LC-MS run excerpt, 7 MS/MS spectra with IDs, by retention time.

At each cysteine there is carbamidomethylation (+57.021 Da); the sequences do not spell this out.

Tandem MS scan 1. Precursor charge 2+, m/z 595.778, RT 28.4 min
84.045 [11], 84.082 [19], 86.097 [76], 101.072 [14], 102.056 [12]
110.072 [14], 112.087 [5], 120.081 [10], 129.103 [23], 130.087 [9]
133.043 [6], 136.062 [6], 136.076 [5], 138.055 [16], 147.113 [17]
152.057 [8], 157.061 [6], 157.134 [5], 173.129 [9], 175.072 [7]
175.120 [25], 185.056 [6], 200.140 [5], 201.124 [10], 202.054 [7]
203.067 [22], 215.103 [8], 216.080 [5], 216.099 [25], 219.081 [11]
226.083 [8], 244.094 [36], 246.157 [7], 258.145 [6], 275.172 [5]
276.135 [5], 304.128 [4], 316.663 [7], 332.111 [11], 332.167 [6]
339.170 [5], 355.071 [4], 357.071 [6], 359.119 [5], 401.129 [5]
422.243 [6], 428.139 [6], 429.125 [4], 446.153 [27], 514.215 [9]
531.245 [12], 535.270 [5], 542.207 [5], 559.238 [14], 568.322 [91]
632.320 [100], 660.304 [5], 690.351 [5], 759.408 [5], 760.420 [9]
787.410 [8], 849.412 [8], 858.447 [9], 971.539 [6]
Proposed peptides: {"SDENIPGGVM(ox)R": "99%"}
Monoisotopic mass: 1189.5397 Da
What each peak is:
84.045 [11] <imm. E-H2O>, 84.082 [19] <n/a>, 86.097 [76] <imm. L/I>, 101.072 [14] <n/a>, 102.056 [12] <imm. E>
110.072 [14] <n/a>, 112.087 [5] <imm. R-NH3>, 120.081 [10] <n/a>, 129.103 [23] <n/a>, 130.087 [9] <n/a>
133.043 [6] <n/a>, 136.062 [6] <n/a>, 136.076 [5] <n/a>, 138.055 [16] <n/a>, 147.113 [17] <n/a>
152.057 [8] <n/a>, 157.061 [6] <n/a>, 157.134 [5] <n/a>, 173.129 [9] <n/a>, 175.072 [7] <a2>
175.120 [25] <y1>, 185.056 [6] <b2-H2O>, 200.140 [5] <n/a>, 201.124 [10] <n/a>, 202.054 [7] <n/a>
203.067 [22] <b2>, 215.103 [8] <n/a>, 216.080 [5] <n/a>, 216.099 [25] <n/a>, 219.081 [11] <n/a>
226.083 [8] <n/a>, 244.094 [36] <n/a>, 246.157 [7] <n/a>, 258.145 [6] <n/a>, 275.172 [5] <n/a>
276.135 [5] <n/a>, 304.128 [4] <n/a>, 316.663 [7] <y6++>, 332.111 [11] <b3>, 332.167 [6] <n/a>
339.170 [5] <n/a>, 355.071 [4] <n/a>, 357.071 [6] <n/a>, 359.119 [5] <int(DEN)>, 401.129 [5] <n/a>
422.243 [6] <n/a>, 428.139 [6] <b4-H2O>, 429.125 [4] <b4-NH3>, 446.153 [27] <b4>, 514.215 [9] <n/a>
531.245 [12] <a5>, 535.270 [5] <y5>, 542.207 [5] <b5-NH3>, 559.238 [14] <b5>, 568.322 [91] <y6-CH4SO>
632.320 [100] <y6>, 660.304 [5] <n/a>, 690.351 [5] <n/a>, 759.408 [5] <n/a>, 760.420 [9] <n/a>
787.410 [8] <n/a>, 849.412 [8] <n/a>, 858.447 [9] <n/a>, 971.539 [6] <n/a>

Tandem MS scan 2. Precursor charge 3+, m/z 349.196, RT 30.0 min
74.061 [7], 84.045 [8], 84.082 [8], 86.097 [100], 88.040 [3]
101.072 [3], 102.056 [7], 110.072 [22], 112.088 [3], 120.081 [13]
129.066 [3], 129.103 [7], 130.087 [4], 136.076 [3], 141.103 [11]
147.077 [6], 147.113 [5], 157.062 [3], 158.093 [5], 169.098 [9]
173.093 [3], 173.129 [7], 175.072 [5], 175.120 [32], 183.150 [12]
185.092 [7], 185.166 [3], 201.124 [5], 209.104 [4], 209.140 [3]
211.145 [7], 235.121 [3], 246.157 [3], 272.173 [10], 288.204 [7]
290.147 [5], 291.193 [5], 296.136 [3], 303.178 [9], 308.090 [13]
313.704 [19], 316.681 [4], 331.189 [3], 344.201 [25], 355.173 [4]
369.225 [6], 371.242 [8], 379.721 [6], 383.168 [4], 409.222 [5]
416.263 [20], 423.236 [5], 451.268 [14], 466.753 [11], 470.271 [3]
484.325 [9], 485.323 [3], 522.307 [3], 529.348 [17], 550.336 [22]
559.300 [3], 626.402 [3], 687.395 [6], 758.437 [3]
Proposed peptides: {"LSSAHVYLR": "90%"}
Monoisotopic mass: 1044.5716 Da
What each peak is:
74.061 [7] <n/a>, 84.045 [8] <n/a>, 84.082 [8] <n/a>, 86.097 [100] <imm. L/I>, 88.040 [3] <n/a>
101.072 [3] <n/a>, 102.056 [7] <n/a>, 110.072 [22] <imm. H>, 112.088 [3] <imm. R-NH3>, 120.081 [13] <n/a>
129.066 [3] <n/a>, 129.103 [7] <n/a>, 130.087 [4] <n/a>, 136.076 [3] <imm. Y>, 141.103 [11] <n/a>
147.077 [6] <int(SS-CO)>, 147.113 [5] <n/a>, 157.062 [3] <int(SS-H2O)>, 158.093 [5] <y1-NH3>, 169.098 [9] <n/a>
173.093 [3] <n/a>, 173.129 [7] <a2>, 175.072 [5] <int(SS)>, 175.120 [32] <y1>, 183.150 [12] <n/a>
185.092 [7] <n/a>, 185.166 [3] <n/a>, 201.124 [5] <b2>, 209.104 [4] <int(AH)>, 209.140 [3] <n/a>
211.145 [7] <n/a>, 235.121 [3] <n/a>, 246.157 [3] <n/a>, 272.173 [10] <n/a>, 288.204 [7] <y2>
290.147 [5] <n/a>, 291.193 [5] <n/a>, 296.136 [3] <int(SAH)>, 303.178 [9] <n/a>, 308.090 [13] <n/a>
313.704 [19] <n/a>, 316.681 [4] <n/a>, 331.189 [3] <n/a>, 344.201 [25] <y5++>, 355.173 [4] <n/a>
369.225 [6] <n/a>, 371.242 [8] <n/a>, 379.721 [6] <y6++>, 383.168 [4] <int(SSAH)>, 409.222 [5] <n/a>
416.263 [20] <n/a>, 423.236 [5] <y7++>, 451.268 [14] <y3>, 466.753 [11] <y8++>, 470.271 [3] <n/a>
484.325 [9] <n/a>, 485.323 [3] <n/a>, 522.307 [3] <n/a>, 529.348 [17] <n/a>, 550.336 [22] <y4>
559.300 [3] <n/a>, 626.402 [3] <n/a>, 687.395 [6] <y5>, 758.437 [3] <y6>

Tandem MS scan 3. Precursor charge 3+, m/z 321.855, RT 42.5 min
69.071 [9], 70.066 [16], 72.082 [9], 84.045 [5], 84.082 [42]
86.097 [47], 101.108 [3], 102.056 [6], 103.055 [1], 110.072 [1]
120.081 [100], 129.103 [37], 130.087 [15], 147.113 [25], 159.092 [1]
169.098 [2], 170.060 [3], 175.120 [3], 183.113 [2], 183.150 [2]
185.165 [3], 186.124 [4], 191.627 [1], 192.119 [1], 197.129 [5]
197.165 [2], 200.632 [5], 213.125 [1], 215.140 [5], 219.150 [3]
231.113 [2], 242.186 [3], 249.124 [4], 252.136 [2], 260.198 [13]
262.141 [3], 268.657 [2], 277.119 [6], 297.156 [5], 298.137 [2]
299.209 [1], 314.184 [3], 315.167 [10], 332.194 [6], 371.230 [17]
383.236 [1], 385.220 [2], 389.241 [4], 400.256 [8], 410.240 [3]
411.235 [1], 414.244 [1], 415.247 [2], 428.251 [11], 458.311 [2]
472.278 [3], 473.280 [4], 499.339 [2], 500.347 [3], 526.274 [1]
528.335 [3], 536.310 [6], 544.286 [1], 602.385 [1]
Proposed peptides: {"KGEIFELK": "99%"}
Monoisotopic mass: 962.5437 Da
What each peak is:
69.071 [9] <n/a>, 70.066 [16] <n/a>, 72.082 [9] <n/a>, 84.045 [5] <imm. E-H2O>, 84.082 [42] <imm. K-NH3>
86.097 [47] <imm. L/I>, 101.108 [3] <a1>, 102.056 [6] <imm. E>, 103.055 [1] <n/a>, 110.072 [1] <n/a>
120.081 [100] <imm. F>, 129.103 [37] <y1-H2O>, 130.087 [15] <y1-NH3>, 147.113 [25] <y1>, 159.092 [1] <n/a>
169.098 [2] <b2-NH3>, 170.060 [3] <n/a>, 175.120 [3] <n/a>, 183.113 [2] <n/a>, 183.150 [2] <n/a>
185.165 [3] <n/a>, 186.124 [4] <b2>, 191.627 [1] <n/a>, 192.119 [1] <n/a>, 197.129 [5] <n/a>
197.165 [2] <n/a>, 200.632 [5] <n/a>, 213.125 [1] <n/a>, 215.140 [5] <n/a>, 219.150 [3] <n/a>
231.113 [2] <n/a>, 242.186 [3] <y2-H2O>, 249.124 [4] <int(FE-CO)>, 252.136 [2] <n/a>, 260.198 [13] <y2>
262.141 [3] <n/a>, 268.657 [2] <y4++>, 277.119 [6] <int(FE)>, 297.156 [5] <b3-H2O>, 298.137 [2] <b3-NH3>
299.209 [1] <n/a>, 314.184 [3] <n/a>, 315.167 [10] <b3>, 332.194 [6] <n/a>, 371.230 [17] <y3-H2O>
383.236 [1] <n/a>, 385.220 [2] <n/a>, 389.241 [4] <y3>, 400.256 [8] <a4>, 410.240 [3] <b4-H2O>
411.235 [1] <n/a>, 414.244 [1] <n/a>, 415.247 [2] <n/a>, 428.251 [11] <b4>, 458.311 [2] <n/a>
472.278 [3] <n/a>, 473.280 [4] <n/a>, 499.339 [2] <n/a>, 500.347 [3] <n/a>, 526.274 [1] <n/a>
528.335 [3] <n/a>, 536.310 [6] <y4>, 544.286 [1] <n/a>, 602.385 [1] <n/a>

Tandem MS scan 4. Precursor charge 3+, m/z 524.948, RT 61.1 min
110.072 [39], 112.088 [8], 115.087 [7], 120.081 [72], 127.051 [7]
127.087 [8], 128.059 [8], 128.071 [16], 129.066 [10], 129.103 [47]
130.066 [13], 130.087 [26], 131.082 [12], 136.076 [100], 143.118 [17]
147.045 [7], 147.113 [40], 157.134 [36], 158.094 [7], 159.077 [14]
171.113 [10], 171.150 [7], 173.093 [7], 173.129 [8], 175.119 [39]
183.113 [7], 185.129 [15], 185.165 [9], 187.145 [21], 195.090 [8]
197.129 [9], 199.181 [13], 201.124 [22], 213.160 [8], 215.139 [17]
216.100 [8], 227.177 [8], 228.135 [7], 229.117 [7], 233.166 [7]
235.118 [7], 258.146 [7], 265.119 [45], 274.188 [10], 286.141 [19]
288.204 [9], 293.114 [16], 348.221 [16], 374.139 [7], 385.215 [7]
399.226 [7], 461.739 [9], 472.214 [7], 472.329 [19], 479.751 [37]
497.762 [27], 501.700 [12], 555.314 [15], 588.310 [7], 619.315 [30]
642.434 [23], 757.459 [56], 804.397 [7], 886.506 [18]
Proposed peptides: {"GDILVVATGQPEM(ox)VK": "90%"}
Monoisotopic mass: 1571.8229 Da
What each peak is:
110.072 [39] <n/a>, 112.088 [8] <n/a>, 115.087 [7] <n/a>, 120.081 [72] <n/a>, 127.051 [7] <n/a>
127.087 [8] <n/a>, 128.059 [8] <n/a>, 128.071 [16] <n/a>, 129.066 [10] <n/a>, 129.103 [47] <y1-H2O>
130.066 [13] <n/a>, 130.087 [26] <y1-NH3>, 131.082 [12] <n/a>, 136.076 [100] <n/a>, 143.118 [17] <n/a>
147.045 [7] <n/a>, 147.113 [40] <y1>, 157.134 [36] <n/a>, 158.094 [7] <n/a>, 159.077 [14] <n/a>
171.113 [10] <n/a>, 171.150 [7] <n/a>, 173.093 [7] <n/a>, 173.129 [8] <n/a>, 175.119 [39] <n/a>
183.113 [7] <n/a>, 185.129 [15] <n/a>, 185.165 [9] <n/a>, 187.145 [21] <n/a>, 195.090 [8] <n/a>
197.129 [9] <n/a>, 199.181 [13] <n/a>, 201.124 [22] <n/a>, 213.160 [8] <n/a>, 215.139 [17] <n/a>
216.100 [8] <n/a>, 227.177 [8] <n/a>, 228.135 [7] <n/a>, 229.117 [7] <n/a>, 233.166 [7] <n/a>
235.118 [7] <n/a>, 258.146 [7] <a3>, 265.119 [45] <n/a>, 274.188 [10] <n/a>, 286.141 [19] <b3>
288.204 [9] <n/a>, 293.114 [16] <n/a>, 348.221 [16] <n/a>, 374.139 [7] <n/a>, 385.215 [7] <n/a>
399.226 [7] <b4>, 461.739 [9] <n/a>, 472.214 [7] <n/a>, 472.329 [19] <n/a>, 479.751 [37] <n/a>
497.762 [27] <n/a>, 501.700 [12] <n/a>, 555.314 [15] <y5-CH4SO>, 588.310 [7] <n/a>, 619.315 [30] <y5>
642.434 [23] <n/a>, 757.459 [56] <n/a>, 804.397 [7] <y7>, 886.506 [18] <n/a>

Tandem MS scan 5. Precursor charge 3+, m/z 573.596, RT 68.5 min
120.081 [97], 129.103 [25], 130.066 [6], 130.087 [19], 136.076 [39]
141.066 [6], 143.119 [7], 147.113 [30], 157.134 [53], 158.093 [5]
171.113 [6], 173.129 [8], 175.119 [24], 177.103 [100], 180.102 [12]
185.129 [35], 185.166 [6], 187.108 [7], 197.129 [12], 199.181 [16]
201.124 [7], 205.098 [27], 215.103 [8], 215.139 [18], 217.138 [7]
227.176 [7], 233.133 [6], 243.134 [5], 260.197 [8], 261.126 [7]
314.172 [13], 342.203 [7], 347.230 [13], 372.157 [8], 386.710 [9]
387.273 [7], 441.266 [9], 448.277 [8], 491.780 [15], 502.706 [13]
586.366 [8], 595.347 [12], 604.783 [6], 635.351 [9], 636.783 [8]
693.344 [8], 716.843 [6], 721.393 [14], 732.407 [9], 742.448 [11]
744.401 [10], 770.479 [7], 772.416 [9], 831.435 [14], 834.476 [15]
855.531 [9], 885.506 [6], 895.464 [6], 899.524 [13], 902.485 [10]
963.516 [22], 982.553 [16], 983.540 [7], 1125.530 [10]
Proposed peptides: {"GFELM(ox)DDYHFTSIK": "99%"}
Monoisotopic mass: 1717.7658 Da
What each peak is:
120.081 [97] <imm. F>, 129.103 [25] <y1-H2O>, 130.066 [6] <n/a>, 130.087 [19] <y1-NH3>, 136.076 [39] <imm. Y>
141.066 [6] <n/a>, 143.119 [7] <n/a>, 147.113 [30] <y1>, 157.134 [53] <n/a>, 158.093 [5] <n/a>
171.113 [6] <n/a>, 173.129 [8] <int(SI-CO)>, 175.119 [24] <n/a>, 177.103 [100] <a2>, 180.102 [12] <n/a>
185.129 [35] <n/a>, 185.166 [6] <n/a>, 187.108 [7] <n/a>, 197.129 [12] <n/a>, 199.181 [16] <n/a>
201.124 [7] <int(SI)>, 205.098 [27] <b2>, 215.103 [8] <n/a>, 215.139 [18] <int(EL-CO)>, 217.138 [7] <n/a>
227.176 [7] <n/a>, 233.133 [6] <int(LM(ox)-CO)>, 243.134 [5] <int(EL)>, 260.197 [8] <y2>, 261.126 [7] <int(LM(ox))>
314.172 [13] <n/a>, 342.203 [7] <n/a>, 347.230 [13] <y3>, 372.157 [8] <n/a>, 386.710 [9] <n/a>
387.273 [7] <n/a>, 441.266 [9] <n/a>, 448.277 [8] <y4>, 491.780 [15] <n/a>, 502.706 [13] <n/a>
586.366 [8] <n/a>, 595.347 [12] <y5>, 604.783 [6] <y10-CH4SO++>, 635.351 [9] <n/a>, 636.783 [8] <y10++>
693.344 [8] <n/a>, 716.843 [6] <n/a>, 721.393 [14] <n/a>, 732.407 [9] <y6>, 742.448 [11] <n/a>
744.401 [10] <n/a>, 770.479 [7] <n/a>, 772.416 [9] <n/a>, 831.435 [14] <n/a>, 834.476 [15] <n/a>
855.531 [9] <n/a>, 885.506 [6] <n/a>, 895.464 [6] <y7>, 899.524 [13] <n/a>, 902.485 [10] <n/a>
963.516 [22] <n/a>, 982.553 [16] <n/a>, 983.540 [7] <n/a>, 1125.530 [10] <y9>
Probably co-isolated: ALELNM(ox)LSLK, 2+, precursor 574.32. Ions: b2 185.129, b3 314.172, y6 721.393, y7 834.476, y8 963.516

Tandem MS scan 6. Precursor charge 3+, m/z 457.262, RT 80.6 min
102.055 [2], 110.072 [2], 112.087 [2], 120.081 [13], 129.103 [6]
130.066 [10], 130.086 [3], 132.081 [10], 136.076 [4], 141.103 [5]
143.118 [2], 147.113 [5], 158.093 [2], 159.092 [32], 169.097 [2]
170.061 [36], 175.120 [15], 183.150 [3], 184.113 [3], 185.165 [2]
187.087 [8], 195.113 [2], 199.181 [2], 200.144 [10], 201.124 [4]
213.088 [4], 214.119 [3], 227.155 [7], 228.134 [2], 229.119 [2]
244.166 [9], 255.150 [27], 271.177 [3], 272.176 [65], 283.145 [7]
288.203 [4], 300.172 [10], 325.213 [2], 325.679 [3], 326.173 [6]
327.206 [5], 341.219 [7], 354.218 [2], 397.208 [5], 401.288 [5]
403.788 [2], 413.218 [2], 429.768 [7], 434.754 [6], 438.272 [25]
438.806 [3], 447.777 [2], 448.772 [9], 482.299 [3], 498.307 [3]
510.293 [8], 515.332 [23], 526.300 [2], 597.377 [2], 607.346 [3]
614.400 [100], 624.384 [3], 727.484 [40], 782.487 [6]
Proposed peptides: {"APLDIPIPDPPPK": "90%"}
Monoisotopic mass: 1368.7653 Da
What each peak is:
102.055 [2] <n/a>, 110.072 [2] <n/a>, 112.087 [2] <n/a>, 120.081 [13] <n/a>, 129.103 [6] <y1-H2O>
130.066 [10] <n/a>, 130.086 [3] <y1-NH3>, 132.081 [10] <n/a>, 136.076 [4] <n/a>, 141.103 [5] <a2>
143.118 [2] <n/a>, 147.113 [5] <y1>, 158.093 [2] <n/a>, 159.092 [32] <n/a>, 169.097 [2] <b2>
170.061 [36] <n/a>, 175.120 [15] <n/a>, 183.150 [3] <n/a>, 184.113 [3] <n/a>, 185.165 [2] <n/a>
187.087 [8] <n/a>, 195.113 [2] <n/a>, 199.181 [2] <n/a>, 200.144 [10] <n/a>, 201.124 [4] <n/a>
213.088 [4] <n/a>, 214.119 [3] <n/a>, 227.155 [7] <n/a>, 228.134 [2] <n/a>, 229.119 [2] <n/a>
244.166 [9] <y2>, 255.150 [27] <n/a>, 271.177 [3] <n/a>, 272.176 [65] <n/a>, 283.145 [7] <n/a>
288.203 [4] <n/a>, 300.172 [10] <n/a>, 325.213 [2] <n/a>, 325.679 [3] <y6++>, 326.173 [6] <n/a>
327.206 [5] <n/a>, 341.219 [7] <y3>, 354.218 [2] <n/a>, 397.208 [5] <b4>, 401.288 [5] <n/a>
403.788 [2] <n/a>, 413.218 [2] <n/a>, 429.768 [7] <n/a>, 434.754 [6] <n/a>, 438.272 [25] <y4>
438.806 [3] <n/a>, 447.777 [2] <n/a>, 448.772 [9] <n/a>, 482.299 [3] <a5>, 498.307 [3] <n/a>
510.293 [8] <b5>, 515.332 [23] <n/a>, 526.300 [2] <n/a>, 597.377 [2] <n/a>, 607.346 [3] <b6>
614.400 [100] <n/a>, 624.384 [3] <n/a>, 727.484 [40] <n/a>, 782.487 [6] <n/a>
Probably co-isolated: WIVNLIR, 2+, precursor 457.29. Ions: y1 175.120, y2 288.203, b2 300.172, y3 401.288, y4 515.332, y5 614.400, y6 727.484

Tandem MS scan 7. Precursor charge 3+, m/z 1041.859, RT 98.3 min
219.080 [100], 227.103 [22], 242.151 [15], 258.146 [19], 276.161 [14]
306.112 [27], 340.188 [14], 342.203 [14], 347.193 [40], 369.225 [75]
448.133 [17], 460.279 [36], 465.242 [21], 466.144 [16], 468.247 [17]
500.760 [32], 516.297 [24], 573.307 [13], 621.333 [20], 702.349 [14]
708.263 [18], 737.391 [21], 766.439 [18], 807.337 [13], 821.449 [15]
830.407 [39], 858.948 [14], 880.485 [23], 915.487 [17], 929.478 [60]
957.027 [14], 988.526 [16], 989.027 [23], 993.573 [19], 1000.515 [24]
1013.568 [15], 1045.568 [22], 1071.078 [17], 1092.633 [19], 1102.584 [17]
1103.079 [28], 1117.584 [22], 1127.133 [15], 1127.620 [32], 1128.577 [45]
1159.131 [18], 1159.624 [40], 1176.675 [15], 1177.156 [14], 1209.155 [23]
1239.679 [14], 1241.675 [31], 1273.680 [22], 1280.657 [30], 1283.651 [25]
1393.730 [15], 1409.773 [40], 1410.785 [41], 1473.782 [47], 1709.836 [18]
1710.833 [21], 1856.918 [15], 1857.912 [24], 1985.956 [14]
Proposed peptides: {"M(ox)ASCLEVLDLFLNQPHM(ox)VLSSFVLAEK": "99%"}
Monoisotopic mass: 3122.5491 Da
What each peak is:
219.080 [100] <b2>, 227.103 [22] <n/a>, 242.151 [15] <n/a>, 258.146 [19] <y2-H2O>, 276.161 [14] <y2>
306.112 [27] <b3>, 340.188 [14] <n/a>, 342.203 [14] <int(LEV)>, 347.193 [40] <y3>, 369.225 [75] <n/a>
448.133 [17] <b4-H2O>, 460.279 [36] <y4>, 465.242 [21] <n/a>, 466.144 [16] <b4>, 468.247 [17] <n/a>
500.760 [32] <n/a>, 516.297 [24] <n/a>, 573.307 [13] <n/a>, 621.333 [20] <n/a>, 702.349 [14] <n/a>
708.263 [18] <b6>, 737.391 [21] <y13++>, 766.439 [18] <n/a>, 807.337 [13] <b7>, 821.449 [15] <n/a>
830.407 [39] <n/a>, 858.948 [14] <n/a>, 880.485 [23] <y8>, 915.487 [17] <n/a>, 929.478 [60] <n/a>
957.027 [14] <n/a>, 988.526 [16] <y17++>, 989.027 [23] <y17++ iso1>, 993.573 [19] <y9>, 1000.515 [24] <n/a>
1013.568 [15] <n/a>, 1045.568 [22] <n/a>, 1071.078 [17] <n/a>, 1092.633 [19] <y10>, 1102.584 [17] <y19++>
1103.079 [28] <y19++ iso1>, 1117.584 [22] <n/a>, 1127.133 [15] <n/a>, 1127.620 [32] <n/a>, 1128.577 [45] <n/a>
1159.131 [18] <y20++>, 1159.624 [40] <y20++ iso1>, 1176.675 [15] <n/a>, 1177.156 [14] <n/a>, 1209.155 [23] <n/a>
1239.679 [14] <y11>, 1241.675 [31] <n/a>, 1273.680 [22] <n/a>, 1280.657 [30] <n/a>, 1283.651 [25] <n/a>
1393.730 [15] <n/a>, 1409.773 [40] <n/a>, 1410.785 [41] <n/a>, 1473.782 [47] <y13>, 1709.836 [18] <n/a>
1710.833 [21] <n/a>, 1856.918 [15] <n/a>, 1857.912 [24] <n/a>, 1985.956 [14] <n/a>

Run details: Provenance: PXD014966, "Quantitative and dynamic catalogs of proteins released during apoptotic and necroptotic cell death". The biological material was derived from Homo sapiens. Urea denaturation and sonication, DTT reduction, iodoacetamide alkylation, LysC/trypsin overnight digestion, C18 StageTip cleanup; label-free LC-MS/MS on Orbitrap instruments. Experimental condition: time: 1 h; method: label-free. Digestion enzyme: trypsin. The method of fragmentation was HCD.